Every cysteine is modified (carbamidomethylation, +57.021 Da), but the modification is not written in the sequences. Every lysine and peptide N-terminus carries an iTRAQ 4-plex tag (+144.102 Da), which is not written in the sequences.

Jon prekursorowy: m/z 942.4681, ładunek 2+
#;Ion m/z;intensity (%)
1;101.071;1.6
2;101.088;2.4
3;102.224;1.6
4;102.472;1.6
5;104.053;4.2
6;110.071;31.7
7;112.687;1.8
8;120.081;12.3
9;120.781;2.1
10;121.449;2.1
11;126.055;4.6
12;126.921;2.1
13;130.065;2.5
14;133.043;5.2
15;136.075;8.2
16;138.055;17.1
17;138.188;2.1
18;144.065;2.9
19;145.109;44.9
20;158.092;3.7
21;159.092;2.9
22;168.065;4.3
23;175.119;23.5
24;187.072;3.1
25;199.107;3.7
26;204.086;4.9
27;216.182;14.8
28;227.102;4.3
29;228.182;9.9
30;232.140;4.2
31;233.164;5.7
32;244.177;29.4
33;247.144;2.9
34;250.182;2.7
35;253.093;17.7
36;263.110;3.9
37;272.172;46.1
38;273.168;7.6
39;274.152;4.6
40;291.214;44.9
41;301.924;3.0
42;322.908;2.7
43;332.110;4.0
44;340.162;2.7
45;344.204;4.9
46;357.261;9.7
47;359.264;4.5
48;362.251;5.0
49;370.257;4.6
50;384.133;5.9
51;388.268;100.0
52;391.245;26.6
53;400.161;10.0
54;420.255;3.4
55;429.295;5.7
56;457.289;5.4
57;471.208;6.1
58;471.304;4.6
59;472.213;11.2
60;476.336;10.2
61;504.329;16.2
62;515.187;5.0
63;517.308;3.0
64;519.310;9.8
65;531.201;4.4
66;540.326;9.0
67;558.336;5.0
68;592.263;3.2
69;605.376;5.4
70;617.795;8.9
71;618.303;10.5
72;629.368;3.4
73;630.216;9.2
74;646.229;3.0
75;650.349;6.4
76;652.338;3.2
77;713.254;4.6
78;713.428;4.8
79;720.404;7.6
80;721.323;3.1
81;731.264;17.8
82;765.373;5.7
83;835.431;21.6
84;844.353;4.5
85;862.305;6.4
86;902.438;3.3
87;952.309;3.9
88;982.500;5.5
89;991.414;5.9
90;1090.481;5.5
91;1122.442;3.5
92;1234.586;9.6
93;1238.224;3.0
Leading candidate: VFITDDFHDMMPK
Est. probability: 0.99
Not ruled out: -
Modified residues: only the fixed ones
Molecular formula: C80[13C]6H130N18[15N]2O23S2
Error: +0.8 ppm
Matched intensity: 56%
Backbone bonds with an ion: 12 of 12
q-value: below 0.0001
Fragment annotation:
ion	m/z
y1 +K	291.21
y2 +P	388.27
y3 +M	519.31
y4 +M	650.35
y5 +D	765.37
y6 +H	902.44
b1 +V	244.18
b2 +F	391.25
b3 +I	504.33
b4 +T	605.38
b5 +D	720.40
b6 +D	835.43
b7 +F	982.50
b9 +HD	1234.59
b9++	617.80
y2-H2O	370.26
a1	216.18
a3	476.34
int(HD)	253.09
int(TDD)	332.11
int(HDM)	384.13
int(DFH)	400.16
int(DDFH)	515.19
int(FHDM)	531.20
immonium M	104.05
immonium H	110.07
immonium F	120.08
intact tag	145.11

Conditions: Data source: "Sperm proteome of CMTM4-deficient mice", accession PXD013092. The biological material was derived from Mus musculus. Experimental condition: material: sperm; itraq mix: Cmtm4 knockout and wild type. Peptides were produced with trypsin as the protease. Acquisition instrument: Q Exactive.